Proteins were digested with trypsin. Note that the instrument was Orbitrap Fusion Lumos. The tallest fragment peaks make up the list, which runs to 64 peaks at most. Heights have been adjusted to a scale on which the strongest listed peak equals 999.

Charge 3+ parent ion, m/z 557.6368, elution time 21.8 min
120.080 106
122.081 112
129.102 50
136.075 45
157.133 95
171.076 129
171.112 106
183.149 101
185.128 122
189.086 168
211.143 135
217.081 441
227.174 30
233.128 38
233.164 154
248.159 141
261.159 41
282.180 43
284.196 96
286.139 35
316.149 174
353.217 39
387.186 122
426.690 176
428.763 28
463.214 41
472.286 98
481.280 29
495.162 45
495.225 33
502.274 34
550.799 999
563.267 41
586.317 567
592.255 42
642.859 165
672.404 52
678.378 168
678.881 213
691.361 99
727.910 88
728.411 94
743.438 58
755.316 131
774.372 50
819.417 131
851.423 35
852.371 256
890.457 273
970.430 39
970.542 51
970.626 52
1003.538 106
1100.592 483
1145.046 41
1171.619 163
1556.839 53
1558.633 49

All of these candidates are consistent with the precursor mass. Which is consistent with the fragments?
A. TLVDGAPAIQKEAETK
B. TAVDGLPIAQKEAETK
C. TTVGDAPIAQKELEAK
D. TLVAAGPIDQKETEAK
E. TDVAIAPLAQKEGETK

E: TDVAIAPLAQKEGETK. Tally of matched b and y ions: 1 for A, 3 for B, 0 for C, 0 for D and 17 for E.

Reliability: 99%
Annotation: 550.799 (y10^2), 586.317 (y11^2), 1100.592 (y10), 217.081 (b2), 890.457 (y8), 678.881 (y13^2 isotope), 316.149 (b3), 189.086 (a2), 678.378 (y13^2), 642.859 (y12^2), 1171.619 (y11), 248.159 (y2), 211.143 (int PL), 819.417 (y7), 387.186 (b4), 185.128 (int AI), 171.112 (int VA), 1003.538 (y9), 183.149 (int PL-28), 691.361 (y6), 284.196 (int VAI), 157.133 (int AI-28), 728.411 (y14^2 isotope), 727.910 (y14^2), 129.102 (y1-18), 282.180 (int IAP), 563.267 (y5), 353.217 (int AIAP), 286.139 (int DVA), 502.274 (y9^2)